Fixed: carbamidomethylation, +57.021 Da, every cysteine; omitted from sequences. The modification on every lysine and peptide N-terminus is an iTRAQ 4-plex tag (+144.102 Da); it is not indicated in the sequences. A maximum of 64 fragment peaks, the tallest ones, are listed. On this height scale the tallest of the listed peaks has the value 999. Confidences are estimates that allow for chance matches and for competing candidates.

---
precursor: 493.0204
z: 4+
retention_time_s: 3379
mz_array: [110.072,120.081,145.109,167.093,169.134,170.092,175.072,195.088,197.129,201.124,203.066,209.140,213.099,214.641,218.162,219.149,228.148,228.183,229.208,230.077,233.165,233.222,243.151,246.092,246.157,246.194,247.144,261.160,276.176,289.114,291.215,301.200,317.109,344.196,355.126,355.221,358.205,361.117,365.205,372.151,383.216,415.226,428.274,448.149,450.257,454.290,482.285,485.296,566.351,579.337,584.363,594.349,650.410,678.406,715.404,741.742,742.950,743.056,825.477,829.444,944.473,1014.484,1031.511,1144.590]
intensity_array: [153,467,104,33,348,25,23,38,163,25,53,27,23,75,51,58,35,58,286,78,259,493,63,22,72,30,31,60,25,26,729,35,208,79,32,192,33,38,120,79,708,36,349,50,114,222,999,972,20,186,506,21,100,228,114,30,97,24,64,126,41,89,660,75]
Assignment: THVPVFISDNMVGHK 99%
Modifications: only the fixed ones; Molecular formula: C83[13C]6H141N23[15N]2O23S; Monoisotopic mass: 1968.0495 Da; Mass error: +1.5 ppm; Explained intensity: 86%; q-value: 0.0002; Protein match: Small ribosomal subunit protein uS19 (rpsS, Q5F5T1); Residues: 56-70; Observed mass: 1968.052 Da; Order not fixed by the main ion series: none
Explained peaks:
immonium H 110.072
immonium F 120.081
cleaved tag 145.109
int. GH-CO 167.093
int. VP-CO 169.134
int. SD-CO 175.072
int. GH 195.088
int. VP 197.129
int. IS 201.124
int. SD 203.066
y2^2 214.641
a1 218.162
int. VF-CO 219.149
int. DN 230.077
int. FI-CO 233.165
y3^2 243.151
int. NM 246.092
b1 246.157
int. VF 247.144
int. FI 261.160
y1 291.215
int. SDN 317.109
int. PVF 344.196
a2 355.221
y5^2 358.205
int. DNM 361.117
b2-H2O 365.205
b2 383.216
y6^2 415.226
y2 428.274
int. SDNM 448.149
a3 454.290
b3 482.285
y3 485.296
y4-H2O 566.351
b4 579.337
y4 584.363
a5 650.410
b5 678.406
y5 715.404
b6 825.477
y6 829.444
y7 944.473
y8-NH3 1014.484
y8 1031.511
y9 1144.590

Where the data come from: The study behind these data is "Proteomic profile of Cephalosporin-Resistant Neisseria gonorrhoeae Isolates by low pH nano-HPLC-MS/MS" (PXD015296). Material from Neisseria gonorrhoeae was analysed. Conditions of this sample: material: cells; medium: GC agar; time: 20 h growth; extract: whole-cell lysate, tryptic peptides; itraq channels: reference strain ATCC 49226 (114) and three cephalosporin-resistant clinical isolates (115, 116, 117). Digestion: trypsin. Spectrometer: Q Exactive.